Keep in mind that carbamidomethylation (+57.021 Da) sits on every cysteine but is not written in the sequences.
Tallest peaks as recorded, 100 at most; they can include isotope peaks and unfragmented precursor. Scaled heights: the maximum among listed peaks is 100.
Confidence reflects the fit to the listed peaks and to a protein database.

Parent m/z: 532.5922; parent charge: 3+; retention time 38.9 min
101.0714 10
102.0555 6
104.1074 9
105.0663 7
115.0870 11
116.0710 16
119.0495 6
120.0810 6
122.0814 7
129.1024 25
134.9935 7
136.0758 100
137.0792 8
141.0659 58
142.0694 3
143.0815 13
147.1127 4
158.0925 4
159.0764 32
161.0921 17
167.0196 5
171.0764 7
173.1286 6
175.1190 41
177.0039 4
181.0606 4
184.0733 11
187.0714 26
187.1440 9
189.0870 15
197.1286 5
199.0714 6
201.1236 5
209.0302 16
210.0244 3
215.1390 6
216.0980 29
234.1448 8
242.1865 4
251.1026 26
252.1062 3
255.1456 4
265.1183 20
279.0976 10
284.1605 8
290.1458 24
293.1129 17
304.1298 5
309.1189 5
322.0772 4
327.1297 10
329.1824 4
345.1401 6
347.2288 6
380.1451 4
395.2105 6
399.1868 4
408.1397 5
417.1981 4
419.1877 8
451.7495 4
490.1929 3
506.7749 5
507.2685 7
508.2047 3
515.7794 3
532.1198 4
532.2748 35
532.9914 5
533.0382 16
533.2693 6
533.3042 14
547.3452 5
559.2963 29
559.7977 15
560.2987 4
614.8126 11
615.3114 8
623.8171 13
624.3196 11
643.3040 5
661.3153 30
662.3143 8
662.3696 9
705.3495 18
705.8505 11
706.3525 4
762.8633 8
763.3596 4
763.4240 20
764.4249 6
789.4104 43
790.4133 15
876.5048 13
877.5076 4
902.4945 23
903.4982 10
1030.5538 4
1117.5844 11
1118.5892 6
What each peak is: 101.0714 = immonium Q, 102.0555 = immonium E, 136.0758 = immonium Y, 137.0792 = immonium Y M+1, 158.0925 = y1-NH3, 159.0764 = a2, 175.1190 = y1, 187.0714 = b2, 216.0980 = SQ internal, 242.1865 = IK internal, 251.1026 = DY-CO internal, 252.1062 = DY-CO internal M+1, 265.1183 = YE-CO internal, 279.0976 = DY internal, 290.1458 = y2, 293.1129 = YE internal, 327.1297 = ESQ-H2O internal, 329.1824 = SQI internal, 345.1401 = ESQ internal, 380.1451 = YES internal, 395.2105 = y6++, 408.1397 = DYE internal, 419.1877 = y3, 451.7495 = y7++, 506.7749 = y8-H2O++, 507.2685 = y8-NH3++, 508.2047 = YESQ internal, 515.7794 = y8++, 559.2963 = y9++, 559.7977 = y9++ M+1, 560.2987 = y9++ M+2, 614.8126 = y10-H2O++, 615.3114 = y10-H2O++ M+1, 623.8171 = y10++, 624.3196 = y10++ M+1, 643.3040 = y5-H2O, 661.3153 = y5, 662.3143 = y5 M+1, 705.3495 = y11++, 705.8505 = y11++ M+1, 706.3525 = y11++ M+2, 762.8633 = y12++, 763.3596 = y12++ M+1, 789.4104 = y6, 790.4133 = y6 M+1, 902.4945 = y7, 903.4982 = y7 M+1, 1030.5538 = y8, 1117.5844 = y9, 1118.5892 = y9 M+1
Candidates:
* ADYESQIKELEDR	99%
Modifications: none; Elemental formula: C67H106N18O27; Calculated mass: 1594.7475 Da; Precursor mass error: +4.6 ppm; Residues whose order the peaks leave open: E9-L10
Likely interfering peptide: STLTDSLLSK/2 at m/z 532.80, with 147.1127 = y1, 189.0870 = b2, 234.1448 = y2, 347.2288 = y3, 547.3452 = y5, 662.3696 = y6, 763.4240 = y7, 876.5048 = y8

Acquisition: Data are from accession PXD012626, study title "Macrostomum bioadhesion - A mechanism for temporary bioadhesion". The sample material stems from Macrostomum lignano. Recorded for this sample: strain: DV1. Digest: trypsin. Instrument: Q Exactive; fragmentation: HCD.